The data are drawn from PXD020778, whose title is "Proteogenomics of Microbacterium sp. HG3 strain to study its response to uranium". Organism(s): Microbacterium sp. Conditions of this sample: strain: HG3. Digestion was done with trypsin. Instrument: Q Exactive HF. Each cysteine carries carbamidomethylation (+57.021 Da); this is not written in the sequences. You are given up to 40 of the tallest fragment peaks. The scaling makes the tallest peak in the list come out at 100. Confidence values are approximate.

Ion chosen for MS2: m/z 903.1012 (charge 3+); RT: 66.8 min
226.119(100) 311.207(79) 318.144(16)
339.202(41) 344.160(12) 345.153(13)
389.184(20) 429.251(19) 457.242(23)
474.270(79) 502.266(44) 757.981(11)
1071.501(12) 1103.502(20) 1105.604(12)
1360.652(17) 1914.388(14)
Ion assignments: 226.119 b3; 311.207 a4; 339.202 b4; 474.270 a5; 502.266 b5; 1103.502 y19++
Peptide: GPALYPEGITTDESQEDRIAEM(+15.99)IR
P(correct): 60%
Close rivals: something unlisted - 40%